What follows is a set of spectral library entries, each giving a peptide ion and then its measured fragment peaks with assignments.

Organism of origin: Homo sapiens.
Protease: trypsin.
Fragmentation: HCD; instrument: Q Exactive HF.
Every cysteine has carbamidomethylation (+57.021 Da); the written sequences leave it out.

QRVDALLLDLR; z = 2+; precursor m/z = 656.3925
101.071 4 a1
102.055 6
104.017 3
110.072 8
112.087 2 imm(R-17)
120.081 21
129.102 18
130.086 4
136.076 10
143.118 5
147.113 8
157.097 3
158.092 3 y1-17
159.092 3
171.112 3
173.128 3
175.119 19 y1
177.102 2
183.112 3
187.144 5
200.139 7
201.123 9 int(LD-28)
207.113 3
215.139 4
226.118 3
228.134 6
229.118 5 int(LD)
234.144 4
261.159 4
268.140 4 b2-17
271.177 3 y2-17
288.203 100 y2
303.395 3
499.265 11 b4
554.228 2
571.283 3
634.322 7
635.842 3
636.346 3
638.868 5
647.387 12 parent-18^2+
647.883 20 parent-17^2+
675.362 4
683.373 4 b6
693.359 4
757.389 4
758.420 3
796.465 4 b7
812.907 3
813.534 8 y7
814.517 3
821.413 4
821.920 4
822.430 5
923.483 5
927.981 5
928.485 7
952.586 3
1006.574 6 b9-18
1007.561 6 b9-17
1008.552 3
1024.579 57 b9
1027.617 6 y9
1086.564 2
P(correct): 0.99

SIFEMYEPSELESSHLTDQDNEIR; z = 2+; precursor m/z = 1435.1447
201.124 6 b2
277.119 13 int(FE)
288.203 9 y2
293.113 4 int(YE)
348.193 7 b3
408.158 8 int(FEM)
424.152 4 int(EMY)
459.226 10 b4-18
477.237 19 b4
531.291 22 y4
532.284 7
556.264 4 int(PSELE)
590.264 9 b5-18
608.275 9 b5
646.315 5 y5
753.325 6 b6-18
771.336 6 b6
774.374 32 y6
882.371 4 b7-18
889.403 12 y7
900.377 6 b7
976.456 4 y17-18^2+
985.460 32 y17^2+
990.450 23 y8
1040.981 6 y18-18^2+
1049.977 6 y18^2+
1103.535 16 y9
1131.499 5 y19^2+
1196.552 5
1240.592 18 y10
1326.599 4 b11
1327.623 12 y11
1335.089 5 y22^2+
1351.240 4
1351.715 3
1371.757 6
1382.648 5
1383.183 7
1414.658 22 y12
1417.651 6
1426.152 11 parent-18^2+
1525.688 3 y13-18
1543.703 15 y13
1656.788 14 y14
1738.881 4
1766.789 4
1767.772 6
1785.830 5 y15
1786.811 3
1872.873 8 y16
1873.851 5
1879.868 5 b16
1951.927 6 y17-18
1952.904 11 y17-17
1953.882 6
1969.912 100 y17
1971.892 20
2080.950 6 y18-18
2095.933 8 b18
2098.959 18 y18
2262.025 12 y19
2339.152 5
2340.020 6
2393.086 4 y20
P(correct): 0.99

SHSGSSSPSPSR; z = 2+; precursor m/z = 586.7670
84.045 1
84.081 3
101.071 2
110.072 8 imm(H)
129.102 7
147.113 3
152.082 2
166.061 4
167.093 4
175.119 8 y1
179.093 2
180.077 2
195.088 5
197.103 14 a2
198.087 2
207.088 3 b2-18
208.072 13
218.151 5
225.098 100 b2
264.110 4
272.172 8
276.109 2
294.119 9 b3-18
298.140 4
312.131 14 b3
342.177 4 y3-17
351.141 2 b4-18
359.203 3 y3
369.155 2 b4
426.236 1
438.174 2 b5-18
440.213 2
444.246 17
456.183 3 b5
522.256 1
525.212 2
526.272 2
527.265 2
534.248 7 y11-18^2+
543.273 13
543.755 6
544.291 2
545.760 2
546.258 2
548.244 2
554.254 2
554.763 2
560.244 7
568.316 1
568.755 5
569.252 7
576.310 1
577.264 2
577.761 26 parent-18^2+
578.754 2
612.229 2
630.331 5
717.352 8 y7
804.386 6 y8
843.387 2 y9-18
861.406 37 y9
918.424 2
930.429 10 y10-18
948.438 85 y10
P(correct): 0.99